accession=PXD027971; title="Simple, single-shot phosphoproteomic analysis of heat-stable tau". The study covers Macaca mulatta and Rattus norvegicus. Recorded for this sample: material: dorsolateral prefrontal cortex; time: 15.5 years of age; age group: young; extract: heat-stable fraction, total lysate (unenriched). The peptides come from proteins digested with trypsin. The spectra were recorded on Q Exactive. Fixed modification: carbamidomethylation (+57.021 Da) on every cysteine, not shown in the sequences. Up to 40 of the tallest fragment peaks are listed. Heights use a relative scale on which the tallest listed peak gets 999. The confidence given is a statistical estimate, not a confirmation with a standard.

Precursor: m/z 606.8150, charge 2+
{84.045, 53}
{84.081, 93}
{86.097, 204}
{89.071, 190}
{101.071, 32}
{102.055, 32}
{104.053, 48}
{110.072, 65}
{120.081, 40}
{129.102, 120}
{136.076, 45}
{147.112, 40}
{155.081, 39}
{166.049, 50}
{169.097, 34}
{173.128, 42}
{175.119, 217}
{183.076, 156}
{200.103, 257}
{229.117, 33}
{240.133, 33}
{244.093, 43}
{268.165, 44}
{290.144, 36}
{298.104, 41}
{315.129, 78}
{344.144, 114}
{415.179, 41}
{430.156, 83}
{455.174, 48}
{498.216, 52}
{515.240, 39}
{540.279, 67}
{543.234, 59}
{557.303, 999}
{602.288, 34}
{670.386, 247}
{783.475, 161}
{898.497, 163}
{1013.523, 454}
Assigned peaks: 175.119 y1, 290.144 y2, 557.303 y5, 670.386 y6, 783.475 y7, 898.497 y8, 1013.523 y9, 200.103 b2, 315.129 b3, 430.156 b4, 540.279 y5-NH3, 183.076 b2-NH3, 298.104 b3-NH3, 169.097 internal PA, 229.117 internal DL, 244.093 internal QD, 268.165 internal PAV, 344.144 internal DDL, 84.045 Q-NH3 immonium, 86.097 L/I immonium, 101.071 Q immonium
Top hit: AQDDLIPAVDR
Probability: 0.99
Also possible: n/a
Elemental formula: C51H85N15O19 | Calculated monoisotopic mass: 1211.6146 Da | Intensity explained: 76% | Bonds covered: 7 of 10 | Precursor neutral mass: 1211.615 Da | Order not shown by the fragments: A1-Q2, P7-V9